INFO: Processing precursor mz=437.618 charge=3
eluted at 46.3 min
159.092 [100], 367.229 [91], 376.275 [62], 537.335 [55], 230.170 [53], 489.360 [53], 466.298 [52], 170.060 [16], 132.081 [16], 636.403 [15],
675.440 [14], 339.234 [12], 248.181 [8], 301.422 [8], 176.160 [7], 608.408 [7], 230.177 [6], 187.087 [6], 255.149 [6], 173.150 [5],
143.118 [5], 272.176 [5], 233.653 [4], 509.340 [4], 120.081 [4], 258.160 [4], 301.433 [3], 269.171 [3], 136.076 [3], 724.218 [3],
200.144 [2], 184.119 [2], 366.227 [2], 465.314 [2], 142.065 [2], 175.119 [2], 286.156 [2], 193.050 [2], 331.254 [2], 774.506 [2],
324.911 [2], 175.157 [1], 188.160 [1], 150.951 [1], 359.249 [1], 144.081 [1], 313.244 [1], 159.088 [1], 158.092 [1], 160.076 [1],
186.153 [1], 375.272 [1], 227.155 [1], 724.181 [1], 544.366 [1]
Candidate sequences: {"[TMT6plex]-HVAVWLK[TMT6plex]": "99%"}
Mods: a TMT 6/10/11-plex tag on the N-terminus and a TMT 6/10/11-plex tag on K7
Elemental formula: C58[13C]8H105N13[15N]2O12
Matched intensity: 80%
Backbone bonds with an ion: 6 of 6
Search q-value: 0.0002
Organism: Mus musculus
Precursor neutral mass: 1309.832 Da
Order taken from the database: none
Fragment annotation: immonium W (159.092); b(1) (367.229); y(1) (376.275); b(3) (537.335); whole tag (230.170); y(2) (489.360); b(2) (466.298); b(4) (636.403); y(3) (675.440); a(1) (339.234); a(4) (608.408); b(2)++ (233.653); a(3) (509.340); int(VW-CO) (258.160); b(3)++ (269.171); b(1)++ (184.119); int(VW) (286.156); y(4) (774.506); y(1)-NH3 (359.249)

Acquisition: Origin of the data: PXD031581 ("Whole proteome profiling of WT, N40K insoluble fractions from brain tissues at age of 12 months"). In terms of species, the sample is from Mus musculus. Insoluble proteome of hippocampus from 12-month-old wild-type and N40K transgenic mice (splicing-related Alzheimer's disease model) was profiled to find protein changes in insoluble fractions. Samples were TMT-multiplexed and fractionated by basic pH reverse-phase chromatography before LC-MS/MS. The protease here was trypsin. Setup: Q Exactive HF, HCD.